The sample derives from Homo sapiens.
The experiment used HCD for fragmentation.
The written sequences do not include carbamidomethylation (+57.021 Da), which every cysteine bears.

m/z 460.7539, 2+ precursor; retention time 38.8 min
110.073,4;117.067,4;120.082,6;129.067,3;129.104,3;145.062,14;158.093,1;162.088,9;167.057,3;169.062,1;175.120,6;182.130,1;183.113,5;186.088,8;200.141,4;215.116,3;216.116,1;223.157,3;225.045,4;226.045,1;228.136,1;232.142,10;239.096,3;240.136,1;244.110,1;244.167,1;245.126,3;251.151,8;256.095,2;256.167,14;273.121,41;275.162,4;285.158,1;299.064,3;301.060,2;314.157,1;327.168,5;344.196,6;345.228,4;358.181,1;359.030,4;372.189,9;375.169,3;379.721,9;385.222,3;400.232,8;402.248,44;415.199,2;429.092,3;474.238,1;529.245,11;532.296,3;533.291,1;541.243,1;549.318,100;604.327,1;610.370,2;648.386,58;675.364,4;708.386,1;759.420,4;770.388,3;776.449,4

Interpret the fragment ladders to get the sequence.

Converting the precursor at m/z 460.7539 (2+) to neutral mass gives 919.493 Da.

Reading the y ions from the C-terminus, with water plus a proton (19.018) as the start:
y1 175.120: +156.102 = R
y2 232.142: +57.022 = G
y3 345.228: +113.086 = L/I
y4 402.248: +57.020 = G
y5 549.318: +147.070 = F
y6 648.386: +99.068 = V
y7 776.449: +128.063 = Q
From the final y ion to the whole peptide (MH+): 144.05 = a gap consistent with G + S

From the N-terminus, the b series, with one proton (1.007) as its origin:
b2 145.062: +144.055 = a gap consistent with G + S
b3 273.121: +128.059 = Q
b4 372.189: +99.068 = V

Partial sequence: (144.055 Da)QVFGLGR. I and L are not distinguished.

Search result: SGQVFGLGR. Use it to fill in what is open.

The gap of 144.055 is SG, calculated 144.053.
The whole peptide comes to 919.488 Da, against 919.493 measured.

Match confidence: confident, 99%
Peak identities: 117.067 (a2), 120.082 (imm. F), 145.062 (b2), 158.093 (y1-NH3), 175.120 (y1), 186.088 (internal GQ), 200.141 (internal QV-CO), 215.116 (y2-NH3), 228.136 (internal QV), 232.142 (y2), 245.126 (a3), 256.095 (b3-NH3), 273.121 (b3), 275.162 (y5²⁺), 285.158 (internal GQV), 344.196 (a4), 345.228 (y3), 372.189 (b4), 385.222 (y4-NH3), 402.248 (y4), 532.296 (y5-NH3), 549.318 (y5), 648.386 (y6), 759.420 (y7-NH3), 776.449 (y7)